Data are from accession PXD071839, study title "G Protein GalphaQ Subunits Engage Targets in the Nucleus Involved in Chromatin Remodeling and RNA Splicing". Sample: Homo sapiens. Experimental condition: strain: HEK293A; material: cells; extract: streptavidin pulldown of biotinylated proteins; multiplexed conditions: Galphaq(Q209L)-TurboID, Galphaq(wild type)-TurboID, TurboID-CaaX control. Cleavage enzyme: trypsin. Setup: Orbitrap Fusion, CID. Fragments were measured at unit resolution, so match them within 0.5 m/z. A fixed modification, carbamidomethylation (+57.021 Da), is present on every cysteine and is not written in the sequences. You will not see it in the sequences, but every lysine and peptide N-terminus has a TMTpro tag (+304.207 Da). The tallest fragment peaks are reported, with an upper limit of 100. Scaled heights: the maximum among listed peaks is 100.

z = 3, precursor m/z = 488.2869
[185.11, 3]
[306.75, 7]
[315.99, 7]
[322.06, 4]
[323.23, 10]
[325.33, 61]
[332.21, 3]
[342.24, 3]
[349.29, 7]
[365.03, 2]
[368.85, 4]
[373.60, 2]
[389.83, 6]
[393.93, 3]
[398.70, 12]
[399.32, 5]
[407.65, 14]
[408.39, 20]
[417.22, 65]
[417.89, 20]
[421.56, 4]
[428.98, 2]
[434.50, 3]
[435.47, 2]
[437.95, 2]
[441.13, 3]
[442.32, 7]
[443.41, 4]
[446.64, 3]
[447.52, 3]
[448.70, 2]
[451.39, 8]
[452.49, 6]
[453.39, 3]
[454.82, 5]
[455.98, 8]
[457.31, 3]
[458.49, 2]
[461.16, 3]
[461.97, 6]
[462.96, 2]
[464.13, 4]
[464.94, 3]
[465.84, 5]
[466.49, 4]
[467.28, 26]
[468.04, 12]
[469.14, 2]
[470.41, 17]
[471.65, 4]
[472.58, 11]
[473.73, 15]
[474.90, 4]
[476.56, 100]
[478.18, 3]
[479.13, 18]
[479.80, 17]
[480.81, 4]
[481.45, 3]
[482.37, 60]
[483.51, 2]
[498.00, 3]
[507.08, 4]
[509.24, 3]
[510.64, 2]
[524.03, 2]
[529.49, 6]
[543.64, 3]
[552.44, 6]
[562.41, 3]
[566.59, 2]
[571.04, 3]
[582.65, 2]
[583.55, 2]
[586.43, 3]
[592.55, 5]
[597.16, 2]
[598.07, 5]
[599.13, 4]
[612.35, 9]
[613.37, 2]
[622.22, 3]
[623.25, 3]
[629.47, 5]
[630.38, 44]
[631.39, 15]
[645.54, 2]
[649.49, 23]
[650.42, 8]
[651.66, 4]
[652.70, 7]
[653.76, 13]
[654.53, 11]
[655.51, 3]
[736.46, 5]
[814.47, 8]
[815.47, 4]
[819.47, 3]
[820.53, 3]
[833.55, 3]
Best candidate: HSTPSPTK, probability 0.99
Mass error: -3.3 ppm | Matched intensity: 40% | Cleavages seen: 6 of 7 | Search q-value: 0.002 | Precursor neutral mass: 1461.839 Da
Peak labels: 325.33 y3++, 398.70 b5-H2O++, 407.65 b5++, 417.22 y5++, 442.32 b1+, 451.39 y1+, 482.37 precursor-H2O+++, 552.44 y2+, 612.35 b3-H2O+, 613.37 b3-H2O+ isotope, 630.38 b3+, 631.39 b3+ isotope, 649.49 y3+, 650.42 y3+ isotope, 736.46 y4+, 814.47 b5+, 815.47 b5+ isotope, 833.55 y5+